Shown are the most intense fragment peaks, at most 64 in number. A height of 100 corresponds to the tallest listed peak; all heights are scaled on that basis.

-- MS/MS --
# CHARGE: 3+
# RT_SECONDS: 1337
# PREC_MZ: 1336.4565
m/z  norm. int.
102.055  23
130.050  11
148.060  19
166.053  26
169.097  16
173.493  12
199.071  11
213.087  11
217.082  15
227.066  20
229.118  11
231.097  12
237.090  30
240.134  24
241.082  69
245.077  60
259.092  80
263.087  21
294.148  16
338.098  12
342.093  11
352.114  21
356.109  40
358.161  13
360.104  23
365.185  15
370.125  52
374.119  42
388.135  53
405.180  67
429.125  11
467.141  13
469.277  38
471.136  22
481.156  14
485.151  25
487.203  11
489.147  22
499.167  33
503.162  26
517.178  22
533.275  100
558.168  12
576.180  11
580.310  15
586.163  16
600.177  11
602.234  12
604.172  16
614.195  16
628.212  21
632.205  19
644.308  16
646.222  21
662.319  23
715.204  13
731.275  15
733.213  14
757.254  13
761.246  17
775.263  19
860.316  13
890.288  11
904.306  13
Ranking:
#1 EDSDEEEDDDSEEDEEDDEDEDEDEDEIEPAAM(+15.99)K, 0.60
Precursor neutral mass: 4006.348 Da
Fragment annotation: y2 (294.148) | y3 (365.185) | y5 (533.275) | y6 (662.319) | b2 (245.077) | b5 (576.180) | y5-CH4SO (469.277) | y6-H2O (644.308) | b2-H2O (227.066) | b4-H2O (429.125) | b5-H2O (558.168) | a1 (102.055) | a2 (217.082) | PAA internal (240.134) | EDD-H2O internal (342.093) | DEE-H2O internal (356.109) | DEI internal (358.161) | EDD internal (360.104) | EEE-H2O internal (370.125) | DEE internal (374.119) | EEE internal (388.135) | EDEI internal (487.203) | EEDD internal (489.147) | DEEE internal (503.162)

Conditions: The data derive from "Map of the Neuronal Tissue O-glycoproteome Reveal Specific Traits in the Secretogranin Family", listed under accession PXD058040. The sample is from Homo sapiens. Sample conditions: strain: SH-SY5Y; material: conditioned culture medium (secretome); genotype: wild type; medium: serum-free RPMI. The digest was prepared with trypsin. The peptide ions were fragmented by HCD; the mass spectrometer was Orbitrap Fusion.